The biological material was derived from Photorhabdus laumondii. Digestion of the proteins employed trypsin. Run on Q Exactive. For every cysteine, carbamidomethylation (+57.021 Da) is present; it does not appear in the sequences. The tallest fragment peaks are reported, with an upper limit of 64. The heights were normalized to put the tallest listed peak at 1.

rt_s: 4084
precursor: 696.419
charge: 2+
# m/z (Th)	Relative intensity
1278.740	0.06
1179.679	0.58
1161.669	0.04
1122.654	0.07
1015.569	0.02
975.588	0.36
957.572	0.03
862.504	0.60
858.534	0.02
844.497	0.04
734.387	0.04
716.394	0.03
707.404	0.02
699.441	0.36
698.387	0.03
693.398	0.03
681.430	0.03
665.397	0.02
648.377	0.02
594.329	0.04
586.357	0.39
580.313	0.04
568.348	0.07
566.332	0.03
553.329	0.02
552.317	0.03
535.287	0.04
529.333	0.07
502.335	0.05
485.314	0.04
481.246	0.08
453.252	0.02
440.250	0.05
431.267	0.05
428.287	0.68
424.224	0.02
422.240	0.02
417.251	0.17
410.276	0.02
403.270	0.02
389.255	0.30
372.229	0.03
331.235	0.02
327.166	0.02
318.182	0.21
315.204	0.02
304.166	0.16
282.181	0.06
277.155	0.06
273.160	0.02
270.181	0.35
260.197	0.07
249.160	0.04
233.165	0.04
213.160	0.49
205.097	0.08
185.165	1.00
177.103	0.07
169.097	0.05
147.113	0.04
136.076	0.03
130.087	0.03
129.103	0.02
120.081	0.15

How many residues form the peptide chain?
13 amino acid residues.

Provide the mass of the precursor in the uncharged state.
1390.823 Da, i.e. (m/z − 1.00728) × 2.

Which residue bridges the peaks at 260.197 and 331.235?
A residue mass of 71.037, that of alanine (A), matches the observed gap of 71.038.

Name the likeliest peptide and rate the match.
IVGFLYLGTPALK
Confidence: 0.99

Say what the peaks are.
147.113 y1, 260.197 y2, 331.235 y3, 428.287 y4, 529.333 y5, 586.357 y6, 699.441 y7, 862.504 y8, 975.588 y9, 1122.654 y10, 1179.679 y11, 1278.740 y12, 213.160 b2, 270.181 b3, 417.251 b4, 693.398 b6, 129.103 y1-H2O, 130.087 y1-NH3, 410.276 y4-H2O, 568.348 y6-H2O, 681.430 y7-H2O, 844.497 y8-H2O, 957.572 y9-H2O, 1161.669 y11-H2O, 185.165 a2, 389.255 a4, 665.397 a6, 169.097 internal PA, 177.103 internal GF-CO, 205.097 internal GF, 249.160 internal LY-CO, 277.155 internal LY, 282.181 internal PAL, 304.166 internal VGF, 318.182 internal GFL, 327.166 internal GTPA, 424.224 internal FLY, 481.246 internal GFLY, 120.081 Imm-F, 136.076 Imm-Y

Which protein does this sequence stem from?
Putative NAD(P)H nitroreductase (GPY51_02340, A0A6L9JFI4), residues 154 to 166.

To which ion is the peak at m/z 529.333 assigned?
The ion y5 gives the peak at m/z 529.333; it corresponds to the last 5 residues (TPALK), charge 1+.

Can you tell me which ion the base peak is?
Ion: a2. m/z: 185.165. Corresponds to the first 2 residues (IV), charge 1+, minus CO.